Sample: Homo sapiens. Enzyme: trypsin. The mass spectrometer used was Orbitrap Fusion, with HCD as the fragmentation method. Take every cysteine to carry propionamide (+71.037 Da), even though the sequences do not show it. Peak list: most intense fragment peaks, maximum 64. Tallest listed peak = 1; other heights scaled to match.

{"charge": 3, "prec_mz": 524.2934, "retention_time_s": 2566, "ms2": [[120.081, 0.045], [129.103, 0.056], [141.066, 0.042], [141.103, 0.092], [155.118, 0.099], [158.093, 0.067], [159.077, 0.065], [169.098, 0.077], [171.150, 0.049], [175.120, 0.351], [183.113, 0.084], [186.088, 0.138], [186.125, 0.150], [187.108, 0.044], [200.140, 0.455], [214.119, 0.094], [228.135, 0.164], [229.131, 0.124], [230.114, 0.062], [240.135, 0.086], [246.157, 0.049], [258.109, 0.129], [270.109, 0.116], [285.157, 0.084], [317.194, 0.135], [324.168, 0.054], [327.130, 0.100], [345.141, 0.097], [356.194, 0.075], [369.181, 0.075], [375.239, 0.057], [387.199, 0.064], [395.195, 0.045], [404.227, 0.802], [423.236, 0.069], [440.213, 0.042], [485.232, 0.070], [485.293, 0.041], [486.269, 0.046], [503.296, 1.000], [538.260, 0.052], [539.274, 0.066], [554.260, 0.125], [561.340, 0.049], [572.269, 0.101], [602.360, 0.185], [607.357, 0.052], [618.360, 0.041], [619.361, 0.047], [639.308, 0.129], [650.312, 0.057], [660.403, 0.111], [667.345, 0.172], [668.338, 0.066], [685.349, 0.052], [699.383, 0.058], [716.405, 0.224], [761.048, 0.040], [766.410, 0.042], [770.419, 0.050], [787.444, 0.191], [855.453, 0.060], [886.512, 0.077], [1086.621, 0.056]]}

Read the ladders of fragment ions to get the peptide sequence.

The precursor ion at m/z 524.2934 carries charge 3+, so its neutral mass is 1569.858 Da.

The y ladder begins at 19.018 (water plus a proton) and is read from the C-terminus:
y1 175.120: +156.102 = R
y2 246.157: +71.037 = A
y3 317.194: +71.037 = A
y4 404.227: +87.033 = S
y5 503.296: +99.069 = V
y6 602.360: +99.064 = V
y7 716.405: +114.045 = N
y8 787.444: +71.039 = A
y9 886.512: +99.068 = V
y11 1086.621: +200.109 = possibly L/I + S, or T + V (order not shown)
Delta (MH+ - last y): 484.24 = a gap, not read here

Here is the b series, read from the N-terminus and starting from a proton (1.007):
b2 228.135: +227.128 = possibly A + R, or L/I + N, or Q + V (order not shown)
b3 356.194: +128.059 = Q
b4 485.232: +129.038 = E
b5 572.269: +87.037 = S
b6 685.349: +113.080 = L/I
b8 855.453: +170.104 = possibly A + V, or G + L/I (order not shown)

Result: (227.128 Da)QESLVANVVSAAR, incomplete where a mass is shown. L is written for L/I.

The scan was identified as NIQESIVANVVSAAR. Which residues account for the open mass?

Gap 227.128 -> NI (227.127)
Its calculated mass is 1569.847 Da, and the precursor gives 1569.858.

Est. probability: 99%
Labelled peaks: internal SA-18 at 141.066, y1-17 at 158.093, internal SA at 159.077, internal VS-18 at 169.098, y1 at 175.120, internal AN at 186.088, internal NV-28 at 186.125, internal VS at 187.108, a2 at 200.140, internal NV at 214.119, b2 at 228.135, y2-17 at 229.131, internal SAA at 230.114, y2 at 246.157, internal QE at 258.109, internal VAN at 285.157, y3 at 317.194, internal QES-18 at 327.130, internal QES at 345.141, b3 at 356.194, y4-17 at 387.199, y4 at 404.227, b4 at 485.232, y5-17 at 486.269, y5 at 503.296, b5-18 at 554.260, b5 at 572.269, y6 at 602.360, b6-18 at 667.345, b6 at 685.349, y7-17 at 699.383, y7 at 716.405, b7-18 at 766.410, y8-17 at 770.419, y8 at 787.444, b8 at 855.453, y9 at 886.512, y11 at 1086.621